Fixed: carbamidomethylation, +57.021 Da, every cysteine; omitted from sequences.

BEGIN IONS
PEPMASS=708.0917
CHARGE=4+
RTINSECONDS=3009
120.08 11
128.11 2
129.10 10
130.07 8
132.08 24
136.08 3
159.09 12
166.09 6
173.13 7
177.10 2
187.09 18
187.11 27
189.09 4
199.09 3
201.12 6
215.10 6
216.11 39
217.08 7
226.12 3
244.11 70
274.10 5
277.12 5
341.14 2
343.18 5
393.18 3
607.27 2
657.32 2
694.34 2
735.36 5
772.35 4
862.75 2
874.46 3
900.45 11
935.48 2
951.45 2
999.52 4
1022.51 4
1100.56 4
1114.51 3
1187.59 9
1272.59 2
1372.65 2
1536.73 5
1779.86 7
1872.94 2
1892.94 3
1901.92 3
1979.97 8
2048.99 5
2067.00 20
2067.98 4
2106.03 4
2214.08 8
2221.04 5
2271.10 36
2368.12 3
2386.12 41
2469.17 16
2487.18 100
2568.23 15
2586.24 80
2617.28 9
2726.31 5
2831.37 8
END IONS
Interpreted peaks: immonium F 120.08, immonium Y 136.08, immonium W 159.09, y1 166.09, VT-CO internal 173.13, ST internal 189.09, VT internal 201.12, a2 216.11, TD internal 217.08, b2 244.11, TDG internal 274.10, y2-H2O 277.12, b3 343.18, y5 657.32, y6 772.35, y22+++ 862.75, y7 900.45, y8 999.52, y9 1100.56, y10 1187.59, y12 1536.73, y14 1779.86, y15 1892.94, y16 1979.97, y17-H2O 2048.99, y17 2067.00, y18 2214.08, y19 2271.10, y20-H2O 2368.12, y20 2386.12, y21-H2O 2469.17, y21 2487.18, y22-H2O 2568.23, y22 2586.24
Sequence: GWVTDGFSSLKDYWSTVKDKFSEF [0.99]
Modified residues: none
Elemental formula: C133H185N29O40
Precursor mass error: +1.5 ppm
Matched intensity: 76%
Bonds covered: 17 of 23
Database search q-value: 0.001
Organism: Homo sapiens

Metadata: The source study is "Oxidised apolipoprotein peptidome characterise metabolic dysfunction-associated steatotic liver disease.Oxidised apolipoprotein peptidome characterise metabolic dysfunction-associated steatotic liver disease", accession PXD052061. The specimen is from Homo sapiens. The sample: material: serum. Protease treatment was omitted before the peptides were measured. Run on Q Exactive.